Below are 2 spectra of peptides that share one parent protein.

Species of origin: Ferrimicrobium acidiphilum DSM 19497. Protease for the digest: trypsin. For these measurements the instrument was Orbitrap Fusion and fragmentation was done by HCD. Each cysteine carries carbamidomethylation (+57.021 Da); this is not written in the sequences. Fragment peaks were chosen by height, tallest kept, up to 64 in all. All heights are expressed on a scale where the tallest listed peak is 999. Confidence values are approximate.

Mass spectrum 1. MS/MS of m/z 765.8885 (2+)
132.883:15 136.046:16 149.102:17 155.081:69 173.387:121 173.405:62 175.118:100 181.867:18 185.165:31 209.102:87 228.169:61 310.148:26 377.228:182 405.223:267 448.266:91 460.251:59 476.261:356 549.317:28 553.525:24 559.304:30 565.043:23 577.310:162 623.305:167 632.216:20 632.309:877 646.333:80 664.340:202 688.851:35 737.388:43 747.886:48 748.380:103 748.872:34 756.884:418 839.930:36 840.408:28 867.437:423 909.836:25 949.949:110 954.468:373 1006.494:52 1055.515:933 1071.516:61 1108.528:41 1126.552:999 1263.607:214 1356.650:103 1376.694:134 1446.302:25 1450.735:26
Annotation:
ion	m/z
y1 +R	175.12
y4 +GID	460.25
y7 +PFY	867.44
y8 +S	954.47
y9 +T	1055.52
y10 +A	1126.55
y11 +H	1263.61
y11²⁺	632.31
y12 +L	1376.69
y12²⁺	688.85
b2 +GP	155.08
b4 +LH	405.22
b5 +A	476.26
b6 +T	577.31
b7 +S	664.34
b10 +PFY	1071.52
b13 +GID	1356.65
b7-H2O	646.33
a4	377.23
a5	448.27
a6	549.32
prec-H2O²⁺	756.88
int HA	209.10
int HAT	310.15
Call: GPLHATSPFYGIDR
ID confidence: 0.99
Lower-ranked matches: -

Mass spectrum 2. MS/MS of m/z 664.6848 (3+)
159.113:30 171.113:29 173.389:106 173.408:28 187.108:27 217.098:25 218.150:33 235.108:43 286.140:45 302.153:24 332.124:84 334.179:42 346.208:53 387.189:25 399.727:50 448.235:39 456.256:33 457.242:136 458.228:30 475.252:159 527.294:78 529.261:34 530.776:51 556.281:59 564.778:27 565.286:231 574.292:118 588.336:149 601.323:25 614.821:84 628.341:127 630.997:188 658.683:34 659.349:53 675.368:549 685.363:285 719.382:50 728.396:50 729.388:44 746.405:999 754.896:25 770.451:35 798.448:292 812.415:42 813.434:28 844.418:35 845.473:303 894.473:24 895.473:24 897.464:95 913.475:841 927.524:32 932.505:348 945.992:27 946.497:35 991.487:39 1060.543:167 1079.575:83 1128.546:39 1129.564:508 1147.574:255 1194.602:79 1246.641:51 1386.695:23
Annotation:
ion	m/z
y2 +AK	218.15
y3 +Q	346.21
y4 +E	475.25
y5 +L	588.34
y6 +S	675.37
y7 +A	746.41
y8 +V	845.47
y9 +S	932.51
y10 +F	1079.58
y11 +D	1194.60
b4	456.26
b5 +A	527.29
b6 +T	628.34
b7 +G	685.36
b8 +L	798.45
b8²⁺	399.73
b9 +D	913.48
b9²⁺	457.24
b10 +F	1060.54
b10²⁺	530.78
b11 +S	1147.57
b11²⁺	574.29
b12 +V	1246.64
b13²⁺ +A	659.35
y4-NH3	458.23
y7-H2O	728.40
b7-H2O²⁺	334.18
b9-H2O²⁺	448.24
b11-H2O	1129.56
b11-H2O²⁺	565.29
b12-H2O²⁺	614.82
b14-H2O	1386.70
a8	770.45
prec-H2O³⁺	658.68
int SV-CO	159.11
int GL	171.11
int SV	187.11
int FS-H2O	217.10
int FS	235.11
int GLD	286.14
int TGLD	387.19
Call: RGLEATGLDFSVASLEQAK
ID confidence: 0.99
Lower-ranked matches: -

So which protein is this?
Ubiquinone biosynthesis O-methyltransferase (ubiG2, A0A0D8FUY8).

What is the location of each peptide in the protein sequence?
GPLHATSPFYGIDR (18-31), RGLEATGLDFSVASLEQAK (72-90).

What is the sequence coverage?
Coverage by residue: 33 of 269 (12%).